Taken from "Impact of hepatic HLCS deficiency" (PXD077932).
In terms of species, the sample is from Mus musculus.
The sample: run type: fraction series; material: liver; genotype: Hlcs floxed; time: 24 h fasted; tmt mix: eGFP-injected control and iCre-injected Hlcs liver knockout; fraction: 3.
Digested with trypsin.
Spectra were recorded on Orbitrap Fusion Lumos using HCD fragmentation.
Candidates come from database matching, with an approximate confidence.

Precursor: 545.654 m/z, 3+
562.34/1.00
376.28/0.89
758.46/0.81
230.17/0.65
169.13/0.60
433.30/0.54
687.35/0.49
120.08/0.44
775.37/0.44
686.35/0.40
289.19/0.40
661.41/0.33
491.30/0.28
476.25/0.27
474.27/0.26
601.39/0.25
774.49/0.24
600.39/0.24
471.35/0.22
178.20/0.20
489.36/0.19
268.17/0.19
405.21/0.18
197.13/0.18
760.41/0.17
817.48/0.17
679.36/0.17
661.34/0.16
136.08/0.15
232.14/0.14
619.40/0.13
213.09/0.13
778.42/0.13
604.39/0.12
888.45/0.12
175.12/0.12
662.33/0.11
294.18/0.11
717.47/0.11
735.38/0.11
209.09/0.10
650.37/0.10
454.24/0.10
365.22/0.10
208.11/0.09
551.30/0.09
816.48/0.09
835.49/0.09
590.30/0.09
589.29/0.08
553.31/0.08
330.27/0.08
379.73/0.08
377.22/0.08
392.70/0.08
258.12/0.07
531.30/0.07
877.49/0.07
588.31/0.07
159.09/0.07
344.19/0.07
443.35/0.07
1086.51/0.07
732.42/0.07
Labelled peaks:
159.09	immonium W
208.11	b2-H2O
209.09	b2-NH3
230.17	whole tag
268.17	internal PVA
294.18	internal PPV
365.22	internal PPVA
376.28	y1
379.73	y5++
405.21	b4-NH3
454.24	internal PVAW
476.25	b5-NH3
491.30	y2
551.30	internal PPVAW
553.31	internal PVAWV
562.34	y3
650.37	internal PPVAWV
661.34	b6-H2O
661.41	y4
662.33	b6-NH3
679.36	b6
758.46	y5
760.41	b7-H2O
778.42	b7
877.49	b8
Possible identities:
#1 QPPVAWVVPVADK(+229.16) (confidence 0.99)
PTMs: a TMT 6/10/11-plex tag on K13 | Formula: C75[13C]4H124N17[15N]O19 | Theoretical neutral mass: 1633.9395 Da | Intensity explained: 46% | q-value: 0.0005 | Source protein: Epidermal growth factor receptor substrate 15-like 1 (Eps15l1, Q60902) | Taxon: Mus musculus | Observed mass: 1633.940 Da